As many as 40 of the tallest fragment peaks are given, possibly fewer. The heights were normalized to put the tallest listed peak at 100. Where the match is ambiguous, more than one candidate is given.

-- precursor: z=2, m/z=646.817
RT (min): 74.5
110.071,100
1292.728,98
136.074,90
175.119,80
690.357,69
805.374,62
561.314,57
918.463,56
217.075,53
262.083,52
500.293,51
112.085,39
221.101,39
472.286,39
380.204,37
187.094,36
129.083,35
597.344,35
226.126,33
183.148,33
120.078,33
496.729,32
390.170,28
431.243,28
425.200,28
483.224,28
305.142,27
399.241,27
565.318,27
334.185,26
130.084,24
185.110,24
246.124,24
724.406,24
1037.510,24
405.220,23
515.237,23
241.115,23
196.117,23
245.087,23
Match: M(+15.99)NIIDELSWR, probability 99%
PTMs: oxidation on M1
Elemental formula: C56H89N15O18S
Backbone bonds with an ion: 6 of 9
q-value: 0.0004
Precursor neutral mass: 1291.619 Da
Identified fragments: 175.119 [y1]; 561.314 [y4]; 690.357 [y5]; 805.374 [y6]; 918.463 [y7]; 262.083 [b2]; 112.085 [R-NH3 immonium]

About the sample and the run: This one is from Corynebacterium glutamicum ATCC 13032. The sample: strain: ATCC 13032; genotype: wild type; material: cells; medium: glucose minimal medium; time: late exponential phase; treatment: regular iron; dose: 36 µM iron. The protease used was trypsin. The instrument in this experiment was TripleTOF 6600.